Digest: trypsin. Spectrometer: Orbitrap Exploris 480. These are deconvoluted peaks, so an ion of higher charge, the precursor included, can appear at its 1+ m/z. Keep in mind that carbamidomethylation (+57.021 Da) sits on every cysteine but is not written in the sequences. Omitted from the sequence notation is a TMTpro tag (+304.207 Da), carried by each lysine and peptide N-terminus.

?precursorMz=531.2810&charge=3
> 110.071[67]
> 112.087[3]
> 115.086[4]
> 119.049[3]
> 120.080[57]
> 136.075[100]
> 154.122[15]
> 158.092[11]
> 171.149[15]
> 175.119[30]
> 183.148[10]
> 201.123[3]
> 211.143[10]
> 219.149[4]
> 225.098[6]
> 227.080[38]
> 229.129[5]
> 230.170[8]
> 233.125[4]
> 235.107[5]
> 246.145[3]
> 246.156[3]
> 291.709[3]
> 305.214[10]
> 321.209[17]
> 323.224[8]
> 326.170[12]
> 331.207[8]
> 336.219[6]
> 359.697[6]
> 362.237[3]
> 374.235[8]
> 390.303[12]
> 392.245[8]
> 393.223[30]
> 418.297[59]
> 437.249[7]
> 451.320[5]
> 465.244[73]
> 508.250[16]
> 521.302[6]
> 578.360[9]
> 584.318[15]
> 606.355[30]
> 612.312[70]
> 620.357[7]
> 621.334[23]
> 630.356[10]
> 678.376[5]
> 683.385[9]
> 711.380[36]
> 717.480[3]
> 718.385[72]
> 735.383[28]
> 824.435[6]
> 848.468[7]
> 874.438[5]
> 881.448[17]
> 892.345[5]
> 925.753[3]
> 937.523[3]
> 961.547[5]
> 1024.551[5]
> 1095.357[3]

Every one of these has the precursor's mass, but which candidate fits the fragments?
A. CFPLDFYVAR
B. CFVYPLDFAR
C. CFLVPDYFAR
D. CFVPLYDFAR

CFVYPLDFAR, listed as B. Ion matches (b and y): 4 for A, 12 for B, 5 for C and 8 for D.

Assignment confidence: 99%
Interpreted peaks: imm. Y (136.075) | b1 (465.244) | y6 (718.385) | b2 (612.312) | imm. F (120.080) | b3 (711.380) | y1 (175.119) | y3 (393.223) | y5 (621.334) | y7 (881.448) | y4 (508.250) | a2 (584.318) | int(PLD) (326.170) | y1-NH3 (158.092) | int(PL) (211.143) | int(PL-CO) (183.148) | whole tag (305.214) | a3 (683.385) | a1 (437.249) | y6++ (359.697) | y2-NH3 (229.129) | b4 (874.438) | y2 (246.156) | imm. R-NH3 (112.087)